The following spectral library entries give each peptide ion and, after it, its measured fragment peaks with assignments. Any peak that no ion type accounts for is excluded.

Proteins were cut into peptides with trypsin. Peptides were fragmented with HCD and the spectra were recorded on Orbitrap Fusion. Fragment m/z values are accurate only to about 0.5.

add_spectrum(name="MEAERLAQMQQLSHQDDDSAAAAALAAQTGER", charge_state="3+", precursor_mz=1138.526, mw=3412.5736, peakList={175.08: (33.5, "y1+"), 286.17: (18.7, "y2-H2O+"), 462.16: (20.0, "y4+"), 659.30: (20.6, "b11++"), 661.37: (13.9, "y6+"), 732.38: (22.2, "y7+"), 845.37: (20.6, "y8+"), 916.37: (32.4, "y9+"), 949.10: (38.7, "b16++"), 987.38: (61.0, "y10+"), 1058.53: (30.9, "y11+"), 1129.68: (100.0, "y12+"), 1214.23: (41.1, "b22++"), 1285.31: (40.7, "b24++"), 1287.67: (24.8, "y14+"), 1402.63: (27.0, "y15+"), 1412.76: (19.9, "b27++"), 1429.67: (17.3, "b12+")})
How sure: 90%

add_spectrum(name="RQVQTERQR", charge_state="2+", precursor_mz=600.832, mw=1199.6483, peakList={129.10: (16.5, "a1+"), 175.07: (4.1, "y1+"), 268.20: (21.7, "b2-NH3+"), 285.17: (54.8, "b2+"), 356.21: (4.3, "a3+"), 367.19: (8.7, "b3-NH3+"), 384.24: (20.9, "b3+"), 409.31: (11.5, "y6++"), 459.17: (3.2, "y3+"), 596.26: (4.3, "b5-NH3+"), 671.30: (2.5, "y5-H2O+"), 689.26: (2.5, "y5+"), 799.33: (7.7, "y6-H2O+"), 817.37: (100.0, "y6+"), 818.34: (36.9, "y6+ 13C"), 916.40: (31.2, "y7+"), 917.36: (18.0, "y7+ 13C")})
How sure: 99%

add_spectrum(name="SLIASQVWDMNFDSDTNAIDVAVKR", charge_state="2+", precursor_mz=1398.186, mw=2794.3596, peakList={175.11: (91.2, "y1+"), 201.11: (53.7, "b2+"), 303.17: (42.0, "y2+"), 314.17: (78.4, "b3+"), 385.20: (52.8, "b4+"), 454.20: (40.5, "b5-H2O+"), 473.27: (86.4, "y4+"), 572.33: (71.7, "y5+"), 582.25: (44.2, "b6-H2O+"), 600.22: (34.3, "b6+"), 681.36: (31.3, "b7-H2O+"), 687.34: (100.0, "y6+"), 699.33: (64.2, "b7+"), 800.34: (34.5, "y7+"), 871.42: (32.5, "y8+"), 898.45: (31.5, "y16++"), 1086.57: (80.7, "y10+"), 1206.15: (42.2, "y21++"), 1288.67: (51.6, "y12+"), 1289.51: (37.1, "y12+ 13C"), 1298.32: (55.4, "y23++"), 1389.26: (95.7, "prec-H2O++"), 1403.73: (33.7, "y13+"), 1550.71: (32.4, "y14+")})
How sure: 99%

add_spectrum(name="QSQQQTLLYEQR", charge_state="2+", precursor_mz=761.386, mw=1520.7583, peakList={175.19: (39.2, "y1+"), 199.07: (33.5, "b2-NH3+"), 216.05: (25.0, "b2+"), 303.15: (53.3, "y2+"), 327.10: (26.2, "b3-NH3+"), 432.17: (50.3, "y3+"), 433.15: (18.8, "y3+ 13C"), 455.19: (19.5, "b4-NH3+"), 595.27: (88.5, "y4+"), 708.29: (88.2, "y5+"), 821.41: (59.3, "y6+"), 922.44: (100.0, "y7+"), 923.44: (63.3, "y7+ 13C"), 1033.48: (20.2, "y8-NH3+"), 1050.49: (66.5, "y8+"), 1051.48: (38.7, "y8+ 13C"), 1178.62: (29.4, "y9+")})
How sure: 99%

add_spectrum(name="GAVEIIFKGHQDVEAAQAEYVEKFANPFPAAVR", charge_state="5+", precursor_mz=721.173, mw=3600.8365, peakList={129.17: (12.5, "b2+"), 136.02: (14.6, "imm(Y)"), 173.13: (4.0, "y3++"), 175.15: (8.5, "y1+"), 228.14: (5.6, "b3+"), 257.22: (13.4, "y5++ or y2-NH3+"), 345.25: (3.0, "y3+"), 357.11: (9.4, "b4+"), 416.19: (6.7, "y4+"), 470.23: (9.9, "b5+"), 471.31: (3.5, "b5+ 13C"), 496.34: (5.0, "y5-NH3+"), 513.29: (100.0, "y5+"), 514.28: (36.9, "y5+ 13C"), 583.37: (5.4, "b6+"), 698.03: (4.8, "b13++"), 757.36: (10.6, "y7+"), 762.60: (9.4, "b14++"), 833.54: (10.3, "b16++"), 897.66: (14.7, "b17++"), 905.10: (8.1, "y16++"), 997.77: (12.2, "b19++"), 1052.48: (3.1, "b10+"), 1089.48: (3.7, "y10+"), 1128.76: (4.9, "b21++"), 1193.30: (7.0, "b22++")})
How sure: 99%